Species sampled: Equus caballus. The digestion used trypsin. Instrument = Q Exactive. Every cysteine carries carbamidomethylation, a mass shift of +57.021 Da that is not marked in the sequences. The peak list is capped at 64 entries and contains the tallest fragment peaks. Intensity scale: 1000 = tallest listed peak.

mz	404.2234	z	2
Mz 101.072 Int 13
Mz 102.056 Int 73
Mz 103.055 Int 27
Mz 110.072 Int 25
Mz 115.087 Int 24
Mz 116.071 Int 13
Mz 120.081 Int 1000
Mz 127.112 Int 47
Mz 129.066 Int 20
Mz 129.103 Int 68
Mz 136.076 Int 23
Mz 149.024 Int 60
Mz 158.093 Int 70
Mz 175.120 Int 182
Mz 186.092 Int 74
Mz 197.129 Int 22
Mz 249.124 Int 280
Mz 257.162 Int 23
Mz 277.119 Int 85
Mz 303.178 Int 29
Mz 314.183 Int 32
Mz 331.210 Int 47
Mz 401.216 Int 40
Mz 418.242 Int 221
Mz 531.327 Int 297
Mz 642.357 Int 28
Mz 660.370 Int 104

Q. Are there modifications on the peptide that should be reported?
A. No, nothing to report.

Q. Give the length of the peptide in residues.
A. The peptide is 7 residues long.

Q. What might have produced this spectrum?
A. FEISGVR (0.99)

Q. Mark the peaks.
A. 120.081 (imm F), 531.327 (y5), 249.124 (a2), 418.242 (y4), 175.120 (y1), 660.370 (y6), 277.119 (b2), 102.056 (imm E), 158.093 (y1-NH3), 331.210 (y3), 401.216 (y4-NH3), 314.183 (y3-NH3), 642.357 (y6-H2O), 257.162 (y2-NH3)